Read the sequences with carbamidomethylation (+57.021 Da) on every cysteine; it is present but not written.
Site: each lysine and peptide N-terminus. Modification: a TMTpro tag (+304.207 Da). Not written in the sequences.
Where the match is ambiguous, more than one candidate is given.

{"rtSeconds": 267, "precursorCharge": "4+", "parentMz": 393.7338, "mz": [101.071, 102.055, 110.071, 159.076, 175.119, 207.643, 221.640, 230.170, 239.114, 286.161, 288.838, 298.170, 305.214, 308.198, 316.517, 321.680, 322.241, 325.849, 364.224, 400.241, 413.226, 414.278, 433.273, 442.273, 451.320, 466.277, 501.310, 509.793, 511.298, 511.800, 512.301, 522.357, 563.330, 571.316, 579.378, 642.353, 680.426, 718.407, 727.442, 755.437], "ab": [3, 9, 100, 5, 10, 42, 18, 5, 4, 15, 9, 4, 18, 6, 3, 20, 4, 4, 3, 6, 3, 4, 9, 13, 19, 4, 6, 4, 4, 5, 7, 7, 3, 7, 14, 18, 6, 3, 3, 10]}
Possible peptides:
1. HEAIHTGAK (99%)
Modified residues: only the fixed ones; Formula: C57[13C]14H116N16[15N]4O19; Precursor error: -1.0 ppm; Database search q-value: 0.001; From protein: Myc-associated zinc finger protein (Maz, P56671); Protein positions: 208-216; Species: Mus musculus
Fragment matches:
ion	m/z
imm. E	102.055
imm. H	110.071
TG internal	159.076
b1(2+)	221.640
HT internal	239.114
b2(2+)	286.161
b5(3+)	298.170
tag ion	305.214
b3(2+)	321.680
y5-18(2+)	400.241
a1	414.278
b1	442.273
y1	451.320
y7(2+)	501.310
y2	522.357
b2	571.316
y3	579.378
b3	642.353
y4	680.426
a4	727.442
b4	755.437

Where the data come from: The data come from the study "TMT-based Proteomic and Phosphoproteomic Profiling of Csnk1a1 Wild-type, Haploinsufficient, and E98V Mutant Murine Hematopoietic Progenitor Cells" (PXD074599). Species of origin: Mus musculus. Experimental condition: material: hematopoietic progenitor cells; extract: total proteome; mixed genotypes: Csnk1a1 wild type, heterozygous floxed, haploinsufficient, E98V mutant; fraction: 28. Digestion was done with trypsin. Instrument and fragmentation method: Orbitrap Exploris 480, HCD.